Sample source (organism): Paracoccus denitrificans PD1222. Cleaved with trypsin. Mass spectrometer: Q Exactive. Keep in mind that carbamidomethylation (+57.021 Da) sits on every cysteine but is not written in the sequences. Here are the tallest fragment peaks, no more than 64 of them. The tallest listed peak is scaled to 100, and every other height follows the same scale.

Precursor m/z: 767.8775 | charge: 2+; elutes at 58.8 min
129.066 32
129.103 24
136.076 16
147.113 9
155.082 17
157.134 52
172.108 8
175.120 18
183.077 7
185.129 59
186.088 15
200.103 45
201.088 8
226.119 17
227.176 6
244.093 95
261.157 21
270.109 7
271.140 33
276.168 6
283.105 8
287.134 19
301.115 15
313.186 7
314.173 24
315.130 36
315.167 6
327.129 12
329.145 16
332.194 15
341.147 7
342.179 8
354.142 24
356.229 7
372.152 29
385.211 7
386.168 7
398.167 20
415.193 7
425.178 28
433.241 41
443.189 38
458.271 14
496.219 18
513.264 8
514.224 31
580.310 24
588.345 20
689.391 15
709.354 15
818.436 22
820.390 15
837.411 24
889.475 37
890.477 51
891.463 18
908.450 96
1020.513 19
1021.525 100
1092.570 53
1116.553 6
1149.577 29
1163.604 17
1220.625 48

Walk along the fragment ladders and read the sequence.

The precursor sits at m/z 767.8775 with charge 2+, so the neutral mass is 1533.740 Da.

In the y series, reading runs from the C-terminus and begins at water plus a proton (19.018):
y1 147.113: +128.095 = K
y2 261.157: +114.044 = N
y3 332.194: +71.037 = A
y4 433.241: +101.047 = T
y5 580.310: +147.069 = F
y6 709.354: +129.044 = E
y7 837.411: +128.057 = Q
y8 908.450: +71.039 = A
y9 1021.525: +113.075 = L/I
y10 1092.570: +71.045 = A
y11 1163.604: +71.034 = A
y12 1220.625: +57.021 = G
MH+ - last y ion: 314.12 = maybe Q + W; order not shown

Start at 1.007 (a proton) and follow the b series from the N-terminus:
b ion 129.066: +128.059 = maybe Q, or A + G; order not shown
b ion 244.093: +115.027 = D
b ion 315.130: +71.037 = A
b ion 372.152: +57.022 = G
b ion 443.189: +71.037 = A
b ion 514.224: +71.035 = A

From these steps alone: {128.059}DAGAALAQEFTANK. Each L may be isoleucine.

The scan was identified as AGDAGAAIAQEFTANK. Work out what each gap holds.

Gap 128.059 -> AG (128.059)
The peptide's calculated mass is 1533.742 Da.

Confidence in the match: confident, 99%
Fragment assignments:
ion	m/z
b2	129.07
y1-H2O	129.10
y1	147.11
int AI-CO	157.13
int AQ-CO	172.11
int AI	185.13
int AN	186.09
int AQ	200.10
b3	244.09
y2	261.16
int AGAA	271.14
a4	287.13
int GDAG	301.12
int IAQ	313.19
b4	315.13
y3-NH3	315.17
int AQE	329.15
y3	332.19
b5-H2O	354.14
b5	372.15
a6	415.19
b6-H2O	425.18
y4	433.24
b6	443.19
b7-H2O	496.22
b7	514.22
y5	580.31
y6	709.35
y7-NH3	820.39
y7	837.41
y8	908.45
y9	1021.53
y10	1092.57
y11	1163.60
y12	1220.63